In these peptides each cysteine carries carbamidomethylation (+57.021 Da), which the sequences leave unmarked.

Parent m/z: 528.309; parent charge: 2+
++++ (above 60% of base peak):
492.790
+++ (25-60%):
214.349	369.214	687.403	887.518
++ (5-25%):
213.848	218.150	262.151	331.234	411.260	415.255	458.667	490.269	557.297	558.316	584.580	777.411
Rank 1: APK[Lactyl]LQDLAK - probable, 90%
Explained intensity: 63%
Source protein: Sister chromatid cohesion protein PDS5 homolog A (PDS5A, Q29RF7)
Residues: 1316-1324
Taxon: Homo sapiens
Observed mass: 1054.603 Da
Peak annotations: y8++ at 492.790, y6 at 687.403, y7 at 887.518, b3 at 369.214, y5-NH3 at 557.297, y3 at 331.234, internal-PK[Lactyl]L at 411.260, y2 at 218.150

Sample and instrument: The sample was prepared from Homo sapiens. Recorded for this sample: strain: HepG2; material: cells; health: hepatoblastoma; genotype: SIRT1 knockout; extract: lysine lactylation peptide enrichment (pan anti-Kla). Peptides were produced with trypsin as the protease. Acquisition: HCD on Q Exactive HF.